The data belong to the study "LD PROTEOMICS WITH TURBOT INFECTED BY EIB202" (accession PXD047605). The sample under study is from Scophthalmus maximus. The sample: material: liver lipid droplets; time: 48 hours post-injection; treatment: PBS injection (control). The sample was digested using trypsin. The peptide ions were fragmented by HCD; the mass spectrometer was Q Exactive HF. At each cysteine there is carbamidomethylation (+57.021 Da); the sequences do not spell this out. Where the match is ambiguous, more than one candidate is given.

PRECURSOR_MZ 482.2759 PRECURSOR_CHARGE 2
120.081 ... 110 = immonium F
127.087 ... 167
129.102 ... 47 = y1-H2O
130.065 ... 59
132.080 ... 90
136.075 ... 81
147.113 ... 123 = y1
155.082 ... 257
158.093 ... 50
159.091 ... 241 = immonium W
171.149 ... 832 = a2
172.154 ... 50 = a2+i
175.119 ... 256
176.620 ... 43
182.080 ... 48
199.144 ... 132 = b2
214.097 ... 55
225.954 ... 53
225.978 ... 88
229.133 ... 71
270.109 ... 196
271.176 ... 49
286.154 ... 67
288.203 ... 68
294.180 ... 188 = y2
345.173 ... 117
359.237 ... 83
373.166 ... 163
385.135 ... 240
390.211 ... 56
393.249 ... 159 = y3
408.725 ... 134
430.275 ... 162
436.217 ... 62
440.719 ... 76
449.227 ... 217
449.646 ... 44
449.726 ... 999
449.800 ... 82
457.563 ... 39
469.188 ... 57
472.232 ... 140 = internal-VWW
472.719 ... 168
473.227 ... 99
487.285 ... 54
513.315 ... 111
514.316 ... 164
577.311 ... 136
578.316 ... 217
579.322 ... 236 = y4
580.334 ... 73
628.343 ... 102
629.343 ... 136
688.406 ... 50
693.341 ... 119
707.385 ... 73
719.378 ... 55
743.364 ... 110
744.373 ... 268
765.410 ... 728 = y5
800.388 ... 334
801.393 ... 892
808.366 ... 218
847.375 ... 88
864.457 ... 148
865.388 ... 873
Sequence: VVWWVFK
Conf.: 99%
Alternative assignments: -
Modified residues: none
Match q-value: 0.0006
Measured neutral mass: 962.537 Da